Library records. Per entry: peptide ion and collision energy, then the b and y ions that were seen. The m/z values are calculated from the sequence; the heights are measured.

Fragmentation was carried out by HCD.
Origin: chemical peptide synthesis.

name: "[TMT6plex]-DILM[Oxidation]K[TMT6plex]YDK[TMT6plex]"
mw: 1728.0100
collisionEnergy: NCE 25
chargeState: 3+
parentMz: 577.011
peakList:
  677.38: 100.0  # b7++
  376.28: 80.6  # y1+
  692.92: 33.3  # y7++
  345.20: 25.0  # b1+
  636.38: 22.2  # y6++
  538.33: 16.7  # b5++
  506.32: 13.9  # y4++
  654.37: 13.9  # y3+
  458.28: 11.1  # b2+
  491.30: 11.1  # y2+
  619.86: 11.1  # b6++
  579.83: 5.6  # y5++

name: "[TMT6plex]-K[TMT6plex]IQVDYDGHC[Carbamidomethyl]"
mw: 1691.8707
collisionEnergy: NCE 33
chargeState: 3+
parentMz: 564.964
peakList:
  689.39: 100.0  # b8++
  521.84: 59.0  # b5++
  660.88: 59.0  # b7++
  179.05: 40.0  # y1+
  373.13: 18.0  # y3+
  316.11: 15.0  # y2+
  414.79: 15.0  # b3++
  464.32: 9.0  # b4++
  603.37: 9.0  # b6++
  757.92: 7.0  # b9++
  294.22: 6.0  # b1++
  350.76: 6.0  # b2++
  651.22: 4.0  # y5+
  488.16: 2.0  # y4+
  587.43: 2.0  # b1+
  1377.78: 2.0  # b8+
  700.51: 1.0  # b2+
  766.25: 1.0  # y6+
  865.31: 1.0  # y7+

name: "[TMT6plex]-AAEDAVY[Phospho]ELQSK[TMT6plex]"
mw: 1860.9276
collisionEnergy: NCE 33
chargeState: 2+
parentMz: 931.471
peakList:
  616.31: 100.0  # b4+
  463.31: 43.0  # y2+
  1246.63: 39.0  # y8+
  376.28: 37.0  # y1+
  301.21: 36.0  # b1+
  786.42: 28.0  # b6+
  501.29: 26.0  # b3+
  591.37: 25.0  # y3+
  687.35: 25.0  # b5+
  704.45: 21.0  # y4+
  1076.52: 21.0  # y6+
  372.24: 20.0  # b2+
  1158.49: 13.0  # b8+
  1271.58: 13.0  # b9+
  833.49: 11.0  # y5+
  1361.66: 11.0  # y9+
  1399.63: 11.0  # b10+
  1561.73: 9.0  # y11+
  1029.45: 8.0  # b7+
  1175.59: 7.0  # y7+
  1490.70: 4.0  # y10+
  1486.67: 3.0  # b11+

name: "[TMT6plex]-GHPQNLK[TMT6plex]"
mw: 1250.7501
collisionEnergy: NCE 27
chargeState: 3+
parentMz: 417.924
peakList:
  424.25: 100.0  # b2+
  414.76: 87.4  # y5++
  603.40: 45.3  # y3+
  376.28: 28.4  # y1+
  325.18: 24.2  # b4++
  382.21: 16.8  # b5++
  489.36: 14.7  # y2+
  287.19: 6.3  # b1+
  438.75: 5.3  # b6++
  731.46: 5.3  # y4+
  212.63: 3.2  # b2++
  366.23: 2.1  # y4++
  649.36: 2.1  # b4+
  828.51: 2.1  # y5+

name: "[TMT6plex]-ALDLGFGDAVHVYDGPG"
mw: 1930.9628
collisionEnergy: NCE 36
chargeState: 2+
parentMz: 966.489
peakList:
  1188.65: 100.0  # b10+
  1089.58: 74.0  # b9+
  663.36: 73.0  # b11++
  529.32: 60.0  # b3+
  1018.54: 59.0  # b8+
  699.42: 42.0  # b5+
  642.40: 27.0  # b4+
  301.21: 17.0  # b1+
  173.09: 15.0  # y2+
  515.24: 15.0  # y10++
  846.49: 15.0  # b6+
  712.89: 14.0  # b12++
  851.94: 14.0  # b14++
  414.29: 12.0  # b2+
  230.11: 11.0  # y3+
  744.33: 10.0  # y7+
  903.51: 8.0  # b7+
  794.42: 6.0  # b13++
  508.20: 4.0  # y5+
  1325.71: 4.0  # b11+
  1290.57: 3.0  # y13+
  345.14: 2.0  # y4+

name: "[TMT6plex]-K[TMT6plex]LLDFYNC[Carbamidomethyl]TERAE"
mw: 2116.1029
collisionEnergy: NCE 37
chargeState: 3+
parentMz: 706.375
peakList:
  464.82: 100.0  # b4++
  538.35: 20.0  # b5++
  350.76: 19.0  # b2++
  294.22: 16.0  # b1++
  1189.49: 14.0  # y9+
  407.30: 13.0  # b3++
  676.90: 12.0  # b7++
  375.20: 11.0  # y3+
  619.88: 11.0  # b6++
  879.36: 8.0  # y7+
  765.32: 6.0  # y6+
  1042.43: 6.0  # y8+
  587.43: 5.0  # b1+
  605.29: 5.0  # y5+
  928.62: 4.0  # b4+
  1304.52: 4.0  # y10+
  148.06: 3.0  # y1+
  504.24: 3.0  # y4+
  756.92: 3.0  # b8++
  871.96: 3.0  # b10++
  219.10: 2.0  # y2+
  700.51: 2.0  # b2+
  1417.61: 2.0  # y11+
  807.44: 1.0  # b9++
  1075.69: 1.0  # b5+
  1530.69: 1.0  # y12+

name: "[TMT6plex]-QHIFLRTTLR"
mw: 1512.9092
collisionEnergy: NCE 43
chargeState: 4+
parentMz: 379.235
peakList:
  358.23: 100.0  # b1+
  120.08: 84.8  # imm F
  175.12: 48.1  # y1+
  495.29: 31.6  # b2+
  453.78: 19.0  # y7++
  490.30: 19.0  # y4+
  389.25: 10.1  # y3+
  288.20: 8.9  # y2+
  380.25: 7.6  # y6++
  248.15: 6.3  # b2++
  510.32: 5.1  # y8++
  304.69: 2.5  # b3++
  323.70: 2.5  # y5++
  608.37: 1.3  # b3+